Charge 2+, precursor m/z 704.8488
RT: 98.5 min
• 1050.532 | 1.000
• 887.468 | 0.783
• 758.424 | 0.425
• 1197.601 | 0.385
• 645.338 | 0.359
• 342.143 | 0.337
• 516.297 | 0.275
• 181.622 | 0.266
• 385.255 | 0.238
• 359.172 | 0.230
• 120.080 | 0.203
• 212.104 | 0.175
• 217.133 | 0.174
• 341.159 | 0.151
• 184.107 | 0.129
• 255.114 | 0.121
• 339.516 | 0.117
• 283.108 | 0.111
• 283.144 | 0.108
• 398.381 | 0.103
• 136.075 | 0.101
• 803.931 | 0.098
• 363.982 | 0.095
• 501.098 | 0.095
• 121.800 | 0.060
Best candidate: NPFYEIEMPIR 99%
Chemical formula: C65H97N15O18S
Theoretical neutral mass: 1407.6857 Da
Error: -1.9 ppm
Share of listed intensity explained: 78%
Bond coverage: 7 of 10
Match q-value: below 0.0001
Measured neutral mass: 1407.683 Da
Residues the ladder does not order: N1-P2, P9-R11
Assigned peaks: 120.08 = imm F | 136.08 = imm Y | 184.11 = a2 | 212.10 = b2 | 341.16 = b3-18 | 342.14 = b3-17 | 359.17 = b3 | 385.26 = y3 | 516.30 = y4 | 645.34 = y5 | 758.42 = y6 | 887.47 = y7 | 1050.53 = y8 | 1197.60 = y9

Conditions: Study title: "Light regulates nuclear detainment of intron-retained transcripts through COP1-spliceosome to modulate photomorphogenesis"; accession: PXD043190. The biological material was derived from Arabidopsis thaliana. Conditions of this sample: genotype: DCS1 overexpression (YFP tag); treatment: immunoprecipitation bait DCS1 (YFP tag). Digestion of the proteins employed trypsin. The peptide ions were fragmented by HCD; the mass spectrometer was Orbitrap Fusion.